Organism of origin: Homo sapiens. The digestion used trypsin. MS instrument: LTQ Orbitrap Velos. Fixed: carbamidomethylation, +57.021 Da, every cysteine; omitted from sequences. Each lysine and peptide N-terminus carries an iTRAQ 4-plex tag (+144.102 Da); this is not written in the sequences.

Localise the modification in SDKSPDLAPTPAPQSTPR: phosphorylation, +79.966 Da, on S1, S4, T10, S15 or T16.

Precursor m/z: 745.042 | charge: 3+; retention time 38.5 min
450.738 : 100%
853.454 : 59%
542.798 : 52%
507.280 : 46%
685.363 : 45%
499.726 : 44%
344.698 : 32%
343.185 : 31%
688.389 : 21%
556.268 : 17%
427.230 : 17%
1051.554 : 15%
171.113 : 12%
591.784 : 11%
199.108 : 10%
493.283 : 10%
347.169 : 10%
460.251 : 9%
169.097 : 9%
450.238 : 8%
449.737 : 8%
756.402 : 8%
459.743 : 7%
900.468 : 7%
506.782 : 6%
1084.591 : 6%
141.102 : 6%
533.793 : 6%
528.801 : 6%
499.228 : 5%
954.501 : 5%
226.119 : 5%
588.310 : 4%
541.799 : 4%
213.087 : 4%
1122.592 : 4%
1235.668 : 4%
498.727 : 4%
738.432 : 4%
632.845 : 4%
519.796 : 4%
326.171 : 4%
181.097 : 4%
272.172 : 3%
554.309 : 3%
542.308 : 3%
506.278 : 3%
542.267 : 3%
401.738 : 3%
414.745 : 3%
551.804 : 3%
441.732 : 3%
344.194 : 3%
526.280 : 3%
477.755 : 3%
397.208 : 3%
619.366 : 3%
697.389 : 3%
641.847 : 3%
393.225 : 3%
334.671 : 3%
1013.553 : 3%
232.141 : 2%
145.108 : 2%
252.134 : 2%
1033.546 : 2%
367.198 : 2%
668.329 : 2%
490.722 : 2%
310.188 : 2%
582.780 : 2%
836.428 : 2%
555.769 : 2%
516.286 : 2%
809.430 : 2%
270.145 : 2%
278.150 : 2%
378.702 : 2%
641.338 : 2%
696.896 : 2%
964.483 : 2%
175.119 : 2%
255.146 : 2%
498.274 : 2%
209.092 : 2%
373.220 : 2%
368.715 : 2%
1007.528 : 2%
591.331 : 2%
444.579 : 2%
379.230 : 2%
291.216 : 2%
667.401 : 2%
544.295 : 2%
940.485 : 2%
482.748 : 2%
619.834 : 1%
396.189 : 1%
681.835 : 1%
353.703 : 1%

The modification is located at S4, i.e. SDKS[Phospho]PDLAPTPAPQSTPR. S4 fits b1 at 232.141, b2 at 347.169 and b3 at 619.366; the alternative, S1, fails to. The site that agrees with b6++ at 499.726, b7++ at 556.268 and y10 at 1051.554 is S4 and not T10. Modification at S4 explains b6++ at 499.726, y6 at 685.363 and y8 at 853.454; modification at S15 does not.

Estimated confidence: 0.99
Annotation:
141.102	int(AP-CO)
145.108	cleaved tag
169.097	int(AP)
171.113	int(PT-CO)
175.119	y1
181.097	int(PT-H2O)
199.108	int(PT)
213.087	int(PD)
226.119	int(PQ)
232.141	b1
252.134	int(APT-H2O)
255.146	y2-NH3
270.145	int(APT)
272.172	y2
310.188	b3++
326.171	int(PDL)
334.671	y6-NH3++
343.185	y6++
344.698	b4-H3PO4++
347.169	b2
367.198	int(APTP)
373.220	y3
378.702	y7++
393.225	b5-H3PO4++
397.208	int(PDLA)
427.230	y8++
450.738	b6-H3PO4++
460.251	y4
477.755	y9++
490.722	b6-H2O++
499.726	b6++
507.280	b7-H3PO4++
526.280	y10++
542.798	b8-H3PO4++
556.268	b7++
582.780	b8-H2O++
588.310	y5
591.784	b8++
619.366	b3
641.847	b10-H3PO4++
681.835	b10-H2O++
685.363	y6
688.389	b4-H3PO4
756.402	y7
836.428	y8-NH3
853.454	y8
900.468	b6-H3PO4
954.501	y9
1013.553	b7-H3PO4
1033.546	y10-H2O
1051.554	y10
1084.591	b8-H3PO4
1122.592	y11
1235.668	y12